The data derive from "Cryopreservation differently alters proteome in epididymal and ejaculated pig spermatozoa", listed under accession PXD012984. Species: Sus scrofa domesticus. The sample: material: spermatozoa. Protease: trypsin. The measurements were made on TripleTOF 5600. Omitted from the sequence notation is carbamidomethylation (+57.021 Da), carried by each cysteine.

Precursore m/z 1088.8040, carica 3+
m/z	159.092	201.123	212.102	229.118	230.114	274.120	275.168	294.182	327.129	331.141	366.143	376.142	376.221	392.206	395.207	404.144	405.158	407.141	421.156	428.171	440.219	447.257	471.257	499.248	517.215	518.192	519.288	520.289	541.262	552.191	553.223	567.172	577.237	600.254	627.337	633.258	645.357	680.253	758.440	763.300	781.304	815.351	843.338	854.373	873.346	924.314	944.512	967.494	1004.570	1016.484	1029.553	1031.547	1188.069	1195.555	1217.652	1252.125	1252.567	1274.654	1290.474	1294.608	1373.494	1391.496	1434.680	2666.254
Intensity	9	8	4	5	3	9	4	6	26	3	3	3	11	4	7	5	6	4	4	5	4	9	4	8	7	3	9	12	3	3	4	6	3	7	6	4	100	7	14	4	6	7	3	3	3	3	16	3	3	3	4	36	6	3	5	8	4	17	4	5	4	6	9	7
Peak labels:
645.357 → y7
1031.547 → y10
327.129 → int(PND)
1274.654 → y12
944.512 → y9
758.440 → y8
376.221 → y4
447.257 → y5
1434.680 → y13
159.092 → W immonium
274.120 → b2
499.248 → int(PTATGA)
201.123 → y2-NH3
680.253 → b5
517.215 → int(GWSW)
781.304 → b6
567.172 → int(CM[Oxidation]MQ)
627.337 → y7-H2O
1391.496 → b11
1217.652 → y11
229.118 → int(DL)
407.141 → int(M[Oxidation]MQ)
1373.494 → b11-H2O
1290.474 → b10
763.300 → b6-H2O
212.102 → int(PN)
275.168 → y3
421.156 → b3
924.314 → b7-NH3
230.114 → int(QT)
331.141 → int(LCG)
552.191 → b4
Best hit: ICM[Oxidation]MQTCSFDTPNDLCGWSWIPTATGAK - more likely than not or ICMM[Oxidation]QTCSFDTPNDLCGWSWIPTATGAK - less likely
The fragments leave the site open.